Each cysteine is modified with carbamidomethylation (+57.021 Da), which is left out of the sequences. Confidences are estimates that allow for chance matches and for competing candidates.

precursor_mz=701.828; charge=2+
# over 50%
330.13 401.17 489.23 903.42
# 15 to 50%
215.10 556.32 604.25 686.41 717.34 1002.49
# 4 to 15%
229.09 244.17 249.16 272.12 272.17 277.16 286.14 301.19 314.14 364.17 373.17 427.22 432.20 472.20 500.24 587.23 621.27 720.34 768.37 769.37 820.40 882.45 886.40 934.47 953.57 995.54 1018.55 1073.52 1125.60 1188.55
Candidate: DVDAVWLDGPCR, 99%
Modifications: only the fixed ones | Molecular formula: C60H91N17O20S | Bond coverage: 8 of 11 | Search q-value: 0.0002 | Protein's organism: Galleria mellonella | Measured neutral mass: 1401.641 Da
Peak assignments:
432.20: y3
489.23: y4
604.25: y5
717.34: y6
903.42: y7
1002.49: y8
1073.52: y9
1188.55: y10
215.10: b2
330.13: b3
401.17: b4
500.24: b5
472.20: y4-NH3
587.23: y5-NH3
886.40: y7-NH3
373.17: a4
286.14: int(VDA)

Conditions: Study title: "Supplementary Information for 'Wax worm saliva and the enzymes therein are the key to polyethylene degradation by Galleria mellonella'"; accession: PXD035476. The sample under study is from Galleria mellonella. The study asks whether wax worm (Galleria mellonella larva) saliva and its enzymes oxidize and depolymerize polyethylene. Saliva proteins were profiled by shotgun proteomics, and fractions from size exclusion and ion exchange chromatography were analysed to narrow down candidate oxidases. The enzyme used for digestion was trypsin. Instrument for these spectra: Q Exactive HF.